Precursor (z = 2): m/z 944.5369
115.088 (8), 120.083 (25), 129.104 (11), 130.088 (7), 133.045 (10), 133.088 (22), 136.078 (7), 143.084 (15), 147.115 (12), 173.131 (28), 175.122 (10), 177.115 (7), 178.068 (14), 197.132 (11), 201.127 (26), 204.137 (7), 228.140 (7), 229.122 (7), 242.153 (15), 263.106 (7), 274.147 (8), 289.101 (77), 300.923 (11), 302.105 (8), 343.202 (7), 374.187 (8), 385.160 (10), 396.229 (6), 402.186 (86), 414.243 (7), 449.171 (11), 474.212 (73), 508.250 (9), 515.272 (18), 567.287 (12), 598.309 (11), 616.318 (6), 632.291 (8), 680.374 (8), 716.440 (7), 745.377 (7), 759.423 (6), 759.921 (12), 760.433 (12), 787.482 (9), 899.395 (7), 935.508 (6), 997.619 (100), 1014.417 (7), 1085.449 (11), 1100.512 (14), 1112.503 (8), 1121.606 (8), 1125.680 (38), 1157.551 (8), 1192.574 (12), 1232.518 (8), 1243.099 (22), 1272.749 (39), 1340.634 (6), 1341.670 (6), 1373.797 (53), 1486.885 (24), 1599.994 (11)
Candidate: C[+57.0215]QLLTFQPLATEVLVR - 99%
Modifications: carbamidomethylation on C1; Elemental formula: C85H142N22O24S; Calculated monoisotopic mass: 1887.0288 Da; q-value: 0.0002; Stretches of unproven order: C1-Q2, P8-L9, T11-V15
Explained peaks: 120.083: imm. F, 133.045: a1, 175.122: y1, 201.127: internal-EV-CO, 229.122: internal-EV, 242.153: internal-QL, 289.101: b2, 374.187: a3, 385.160: b3-NH3, 402.186: b3, 515.272: b4, 598.309: b5-H2O, 616.318: b5, 716.440: y6, 745.377: b6-H2O, 787.482: y7, 997.619: y9, 1125.680: y10, 1272.749: y11, 1373.797: y12, 1486.885: y13

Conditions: Recorded for this sample: material: bacterial cells; medium: meat simulation medium; time: exponential growth phase. The protease here was trypsin. These are HCD spectra acquired on Q Exactive HF-X.